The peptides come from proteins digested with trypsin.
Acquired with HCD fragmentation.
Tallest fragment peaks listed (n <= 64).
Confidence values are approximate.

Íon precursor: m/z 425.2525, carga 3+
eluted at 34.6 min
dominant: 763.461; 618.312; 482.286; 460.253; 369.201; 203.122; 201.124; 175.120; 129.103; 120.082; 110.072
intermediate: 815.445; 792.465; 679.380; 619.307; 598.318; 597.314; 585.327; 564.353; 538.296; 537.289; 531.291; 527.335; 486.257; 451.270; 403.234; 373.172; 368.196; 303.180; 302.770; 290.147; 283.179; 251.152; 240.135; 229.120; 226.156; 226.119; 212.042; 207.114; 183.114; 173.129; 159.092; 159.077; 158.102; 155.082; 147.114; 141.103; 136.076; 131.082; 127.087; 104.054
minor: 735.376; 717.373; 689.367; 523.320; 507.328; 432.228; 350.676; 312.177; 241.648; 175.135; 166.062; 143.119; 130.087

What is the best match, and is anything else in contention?
DLGPKPALIGHR
Match confidence: secure, 99%

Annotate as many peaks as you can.
  369.201 y3
  175.120 y1
  201.124 a2
  763.461 y7
  482.286 y4
  110.072 imm(H)
  679.380 b7
  792.465 b8
  283.179 GPK internal
  229.120 b2
  241.648 y4^2
  523.320 y10^2
  507.328 PKPAL internal
  312.177 y2